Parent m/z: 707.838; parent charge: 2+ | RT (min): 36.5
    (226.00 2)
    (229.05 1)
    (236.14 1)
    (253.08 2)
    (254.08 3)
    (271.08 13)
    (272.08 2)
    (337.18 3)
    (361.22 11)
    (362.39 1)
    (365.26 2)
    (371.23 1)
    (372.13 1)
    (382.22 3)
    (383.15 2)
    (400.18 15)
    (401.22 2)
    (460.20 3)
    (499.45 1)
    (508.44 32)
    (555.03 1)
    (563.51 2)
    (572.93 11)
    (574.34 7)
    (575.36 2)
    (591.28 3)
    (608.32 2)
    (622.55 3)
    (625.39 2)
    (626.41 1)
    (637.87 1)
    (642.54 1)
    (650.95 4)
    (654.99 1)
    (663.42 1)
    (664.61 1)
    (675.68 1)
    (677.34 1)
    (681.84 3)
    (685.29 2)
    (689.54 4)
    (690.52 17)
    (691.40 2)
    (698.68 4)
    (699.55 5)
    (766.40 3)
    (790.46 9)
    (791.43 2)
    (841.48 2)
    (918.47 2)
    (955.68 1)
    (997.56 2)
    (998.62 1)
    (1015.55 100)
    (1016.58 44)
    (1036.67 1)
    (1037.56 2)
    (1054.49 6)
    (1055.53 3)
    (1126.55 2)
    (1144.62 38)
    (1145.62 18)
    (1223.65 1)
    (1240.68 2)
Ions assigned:
| m/z | ion |
|---|---|
| 361.22 | y2 +WR |
| 460.20 | y3 +V |
| 574.34 | y4 +N |
| 790.46 | y6 +SE |
| 918.47 | y7 +Q |
| 1015.55 | y8 +P |
| 508.44 | y8^2 |
| 1144.62 | y9 +E |
| 572.93 | y9^2 |
| 622.55 | y10^2 +V |
| 650.95 | y11^2 +G |
| 271.08 | b3 +NGV |
| 400.18 | b4 +E |
| 1054.49 | b10 |
| 1240.68 | b11 +W |
| 254.08 | b3-NH3 |
| 382.22 | b4-H2O |
| 1037.56 | b10-NH3 |
| 362.39 | y2 isotope |
| 401.22 | b4 isotope |
| 575.36 | y4 isotope |
| 791.43 | y6 isotope |
| 1016.58 | y8 isotope |
| 1055.53 | b10 isotope |
| 1145.62 | y9 isotope |
Best candidate: NGVEPQSENVWR
Chance of being right: 99%
Modifications: none
Formula: C60H91N19O21
Intensity explained: 79%
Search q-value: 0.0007
Organism: Butyrivibrio fibrisolvens

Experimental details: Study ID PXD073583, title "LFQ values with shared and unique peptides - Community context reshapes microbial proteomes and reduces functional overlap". Conditions of this sample: medium: YCFA medium. The sample was digested using trypsin. Peptides were fragmented with CID. The fragment scans are low resolution (about ±0.5 m/z).